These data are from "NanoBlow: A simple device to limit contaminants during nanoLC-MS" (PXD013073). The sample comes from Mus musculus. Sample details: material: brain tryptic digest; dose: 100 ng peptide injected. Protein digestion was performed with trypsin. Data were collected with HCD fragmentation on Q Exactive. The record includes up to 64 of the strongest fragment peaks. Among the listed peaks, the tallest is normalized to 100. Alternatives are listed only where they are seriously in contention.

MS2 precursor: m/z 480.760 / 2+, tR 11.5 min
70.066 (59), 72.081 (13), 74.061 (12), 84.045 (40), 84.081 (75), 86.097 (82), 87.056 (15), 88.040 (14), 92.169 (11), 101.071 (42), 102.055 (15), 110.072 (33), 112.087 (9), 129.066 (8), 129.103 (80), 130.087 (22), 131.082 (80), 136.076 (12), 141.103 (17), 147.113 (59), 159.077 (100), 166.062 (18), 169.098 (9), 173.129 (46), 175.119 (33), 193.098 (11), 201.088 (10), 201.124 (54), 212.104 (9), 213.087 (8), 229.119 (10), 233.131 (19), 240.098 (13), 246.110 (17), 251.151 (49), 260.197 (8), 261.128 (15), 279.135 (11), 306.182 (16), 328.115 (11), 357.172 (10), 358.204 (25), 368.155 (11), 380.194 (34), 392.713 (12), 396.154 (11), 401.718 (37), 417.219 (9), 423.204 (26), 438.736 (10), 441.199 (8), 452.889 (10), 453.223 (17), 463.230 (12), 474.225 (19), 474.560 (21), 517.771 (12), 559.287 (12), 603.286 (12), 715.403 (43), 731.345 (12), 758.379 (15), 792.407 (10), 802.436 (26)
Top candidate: SASPDDIKK
Confidence: good
Theoretical neutral mass: 959.4924 Da
Bonds covered: 3 of 8
Protein match: DnaJ homolog subfamily B member 2 (Dnajb2, Q9QYI5)
Protein positions: 13-21
Protein's organism: Mus musculus
Measured neutral mass: 959.505 Da
Residues whose order the peaks leave open: S1-A2, P4-K8
Peak assignments:
159.077 → b2
86.097 → imm(L/I)
131.082 → a2
129.103 → y1-H2O
84.081 → imm(K-NH3)
70.066 → imm(P)
147.113 → y1
715.403 → y6
401.718 → y7++
802.436 → y7
358.204 → y6++
130.087 → y1-NH3
246.110 → b3
88.040 → imm(D)
392.713 → y7-H2O++
328.115 → int(PDD)
441.199 → int(PDDI)